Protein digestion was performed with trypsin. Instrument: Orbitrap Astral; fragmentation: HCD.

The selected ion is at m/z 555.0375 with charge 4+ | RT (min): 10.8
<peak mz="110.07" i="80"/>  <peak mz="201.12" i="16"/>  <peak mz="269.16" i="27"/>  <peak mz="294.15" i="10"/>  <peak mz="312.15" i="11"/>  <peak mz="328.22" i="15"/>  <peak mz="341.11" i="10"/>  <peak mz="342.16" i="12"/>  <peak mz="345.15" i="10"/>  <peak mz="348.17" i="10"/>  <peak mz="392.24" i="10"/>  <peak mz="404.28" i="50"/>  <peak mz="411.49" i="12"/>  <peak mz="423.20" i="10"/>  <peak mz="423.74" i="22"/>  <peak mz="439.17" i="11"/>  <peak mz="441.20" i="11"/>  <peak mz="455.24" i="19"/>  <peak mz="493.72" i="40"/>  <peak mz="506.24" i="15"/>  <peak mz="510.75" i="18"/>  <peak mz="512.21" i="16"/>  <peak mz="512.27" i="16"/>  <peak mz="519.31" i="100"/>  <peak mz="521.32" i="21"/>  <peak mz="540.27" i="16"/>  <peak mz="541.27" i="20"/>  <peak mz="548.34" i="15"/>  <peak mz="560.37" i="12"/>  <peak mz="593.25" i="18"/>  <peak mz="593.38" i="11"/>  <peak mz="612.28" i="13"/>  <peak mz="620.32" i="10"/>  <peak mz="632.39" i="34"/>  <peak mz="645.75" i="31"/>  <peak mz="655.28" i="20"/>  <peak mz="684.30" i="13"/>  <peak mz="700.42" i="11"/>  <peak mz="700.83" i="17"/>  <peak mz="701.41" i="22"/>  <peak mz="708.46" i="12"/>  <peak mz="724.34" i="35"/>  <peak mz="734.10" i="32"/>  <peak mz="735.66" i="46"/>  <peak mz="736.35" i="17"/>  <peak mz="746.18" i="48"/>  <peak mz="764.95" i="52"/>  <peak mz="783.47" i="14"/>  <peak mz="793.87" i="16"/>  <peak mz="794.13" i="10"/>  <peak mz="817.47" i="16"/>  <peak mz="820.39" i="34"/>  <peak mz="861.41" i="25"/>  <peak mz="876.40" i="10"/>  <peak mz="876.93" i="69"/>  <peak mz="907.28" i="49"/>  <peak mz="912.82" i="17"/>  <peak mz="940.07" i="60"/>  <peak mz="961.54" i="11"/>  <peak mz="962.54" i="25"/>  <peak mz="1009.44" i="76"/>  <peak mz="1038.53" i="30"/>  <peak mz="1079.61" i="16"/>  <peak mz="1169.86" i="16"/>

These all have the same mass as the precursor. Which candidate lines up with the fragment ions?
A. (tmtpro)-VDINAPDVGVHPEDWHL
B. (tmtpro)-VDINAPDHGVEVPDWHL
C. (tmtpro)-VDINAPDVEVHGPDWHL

Option C: (tmtpro)-VDINAPDVEVHGPDWHL. Matched b and y ion counts: 8 for A, 8 for B and 10 for C.

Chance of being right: 99%
Fragment assignments:
110.07: Imm-H
269.16: y2
294.15: internal VHG
312.15: internal PDV
404.28: b1
423.20: internal EVHG
439.17: internal DWH
441.20: internal PDVE
455.24: y3
519.31: b2
540.27: internal PDVEV
632.39: b3
700.83: y12 2+
724.34: y6
736.35: y13 2+
817.47: b5
861.41: y7